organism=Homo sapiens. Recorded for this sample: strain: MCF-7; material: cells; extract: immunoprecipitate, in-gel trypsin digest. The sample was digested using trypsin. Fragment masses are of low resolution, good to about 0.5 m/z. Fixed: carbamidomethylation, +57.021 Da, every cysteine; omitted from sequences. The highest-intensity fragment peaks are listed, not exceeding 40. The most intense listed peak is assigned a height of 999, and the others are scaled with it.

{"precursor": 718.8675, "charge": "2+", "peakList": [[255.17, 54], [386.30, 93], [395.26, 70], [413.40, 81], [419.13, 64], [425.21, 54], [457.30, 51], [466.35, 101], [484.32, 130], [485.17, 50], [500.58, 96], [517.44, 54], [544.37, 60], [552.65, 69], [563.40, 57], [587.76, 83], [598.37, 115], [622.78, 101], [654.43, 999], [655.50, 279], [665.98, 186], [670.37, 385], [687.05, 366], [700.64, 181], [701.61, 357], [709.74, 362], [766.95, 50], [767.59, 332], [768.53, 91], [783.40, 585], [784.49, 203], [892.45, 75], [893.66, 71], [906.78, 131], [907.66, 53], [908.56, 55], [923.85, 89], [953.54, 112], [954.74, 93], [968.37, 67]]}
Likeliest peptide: (+26.02)-VEGTAWLPGNPGGR
Certainty: probable
PTMs: an acetaldehyde adduct on the N-terminus; Calculated monoisotopic mass: 1435.7208 Da; Bond coverage: 7 of 13; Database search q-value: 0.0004; Source protein: Ataxin-1 (ATXN1, P54253); Protein positions: 40-53; Protein's organism: Homo sapiens; Measured neutral mass: 1435.720 Da
Fragment matches: {"654.43": "y7+", "783.40": "b7+", "670.37": "b6+", "709.74": "precursor-H2O++", "767.59": "y8+", "655.50": "y7+ isotope", "784.49": "b7+ isotope", "484.32": "b5+", "953.54": "y9+", "466.35": "b5-H2O+", "386.30": "y4+", "768.53": "y8+ isotope", "413.40": "b4+", "395.26": "b4-H2O+", "563.40": "y11++", "255.17": "b2+", "485.17": "b5+ isotope"}